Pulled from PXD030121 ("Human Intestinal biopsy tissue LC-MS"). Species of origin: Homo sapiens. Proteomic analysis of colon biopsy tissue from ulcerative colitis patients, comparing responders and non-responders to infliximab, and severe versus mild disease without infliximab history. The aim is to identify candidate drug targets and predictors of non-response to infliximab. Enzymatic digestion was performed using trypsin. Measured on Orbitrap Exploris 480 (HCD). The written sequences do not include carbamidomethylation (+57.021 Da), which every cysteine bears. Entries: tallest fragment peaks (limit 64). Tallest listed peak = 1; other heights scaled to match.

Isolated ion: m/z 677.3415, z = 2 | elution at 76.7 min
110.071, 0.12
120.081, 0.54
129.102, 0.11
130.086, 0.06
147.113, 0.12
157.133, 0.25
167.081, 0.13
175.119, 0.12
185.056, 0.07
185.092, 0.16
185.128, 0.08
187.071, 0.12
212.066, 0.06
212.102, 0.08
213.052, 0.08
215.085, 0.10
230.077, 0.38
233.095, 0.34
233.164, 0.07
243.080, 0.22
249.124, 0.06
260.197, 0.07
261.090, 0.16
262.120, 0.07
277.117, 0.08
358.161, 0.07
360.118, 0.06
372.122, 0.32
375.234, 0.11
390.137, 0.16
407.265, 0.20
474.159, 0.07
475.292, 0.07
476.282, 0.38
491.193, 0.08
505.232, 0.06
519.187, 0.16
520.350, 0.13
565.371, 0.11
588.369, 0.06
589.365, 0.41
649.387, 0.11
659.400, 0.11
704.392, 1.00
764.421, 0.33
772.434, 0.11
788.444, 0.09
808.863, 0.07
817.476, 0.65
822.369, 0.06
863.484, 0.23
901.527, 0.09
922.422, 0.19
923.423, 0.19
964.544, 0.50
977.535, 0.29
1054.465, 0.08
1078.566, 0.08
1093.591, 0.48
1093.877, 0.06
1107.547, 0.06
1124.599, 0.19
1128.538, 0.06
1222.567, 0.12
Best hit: EMEFLDITSIR
Assignment confidence: confident, 99%
PTMs: none | Calculated mass: 1352.6646 Da | Error: +2.8 ppm | Protein's organism: Homo sapiens | Observed mass: 1352.668 Da | Order taken from the database: E1-M2, S9-I10
Assigned peaks:
120.081,immonium F
175.119,y1
233.095,a2
243.080,b2-H2O
249.124,internal EF-CO
261.090,b2
277.117,internal EF
372.122,b3-H2O
375.234,y3
476.282,y4
505.232,internal EFLD
519.187,b4-H2O
589.365,y5
704.392,y6
817.476,y7
964.544,y8
1093.591,y9